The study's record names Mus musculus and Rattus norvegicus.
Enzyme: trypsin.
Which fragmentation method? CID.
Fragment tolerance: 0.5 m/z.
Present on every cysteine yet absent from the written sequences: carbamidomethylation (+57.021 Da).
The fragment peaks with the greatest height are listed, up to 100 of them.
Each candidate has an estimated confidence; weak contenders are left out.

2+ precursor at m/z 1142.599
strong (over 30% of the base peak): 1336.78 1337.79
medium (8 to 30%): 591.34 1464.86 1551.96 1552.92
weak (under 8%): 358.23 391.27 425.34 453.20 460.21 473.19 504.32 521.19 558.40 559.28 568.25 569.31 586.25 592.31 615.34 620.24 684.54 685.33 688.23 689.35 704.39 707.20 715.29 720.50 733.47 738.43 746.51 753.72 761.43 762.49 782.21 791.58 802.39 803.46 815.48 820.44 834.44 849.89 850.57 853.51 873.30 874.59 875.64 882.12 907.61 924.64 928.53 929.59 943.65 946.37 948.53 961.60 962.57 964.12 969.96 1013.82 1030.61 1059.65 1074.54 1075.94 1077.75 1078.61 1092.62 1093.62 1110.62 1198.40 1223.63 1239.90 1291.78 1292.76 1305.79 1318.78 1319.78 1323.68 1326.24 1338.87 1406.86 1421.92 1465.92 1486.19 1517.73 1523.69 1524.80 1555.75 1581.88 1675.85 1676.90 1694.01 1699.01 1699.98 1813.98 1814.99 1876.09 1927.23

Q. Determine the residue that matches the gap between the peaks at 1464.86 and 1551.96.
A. It works out to 87.10, which fits serine (S) (residue mass 87.03).

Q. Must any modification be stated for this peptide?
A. Modifications to report: none.

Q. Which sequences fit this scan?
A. EEVIDFSKPFMSLGISIMIK [99%]

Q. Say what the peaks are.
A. y3+ at 391.27, y4+ at 504.32, y5+ at 591.34, y6+ at 704.39, y7+ at 761.43, y8+ at 874.59, y9+ at 961.60, y10+ at 1092.62, y12+ at 1336.78, y13+ at 1464.86, y14+ at 1551.96, y15+ at 1699.01, y16+ at 1813.98, y16++ at 907.61, y17++ at 964.12, y18++ at 1013.82, b5+ at 586.25, b7+ at 820.44, b8+ at 948.53, b11+ at 1323.68, b15+ at 1694.01, y9-H2O+ at 943.65, y12-H2O+ at 1318.78, b4-H2O+ at 453.20, b5-H2O+ at 568.25, b7-H2O+ at 802.39, b15-H2O+ at 1675.85, b17-H2O+ at 1876.09, a5+ at 558.40, b5-H2O+ isotope at 569.31, y5+ isotope at 592.31, y7+ isotope at 762.49, b7-H2O+ isotope at 803.46, y8+ isotope at 875.64, y9+ isotope at 962.57, y10+ isotope at 1093.62, y12+ isotope at 1337.79, y13+ isotope at 1465.92, y14+ isotope at 1552.92, y15+ isotope at 1699.98, y16+ isotope at 1814.99

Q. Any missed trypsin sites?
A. Zero.

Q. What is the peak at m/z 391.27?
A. m/z 391.27 = y3+; the last 3 residues (MIK), charge 1+.

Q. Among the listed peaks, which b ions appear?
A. b5, b7, b8, b11 and b15.

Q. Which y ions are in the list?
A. y3, y4, y5, y6, y7, y8, y9, y10, y12, y13, y14, y15, y16, y17 and y18.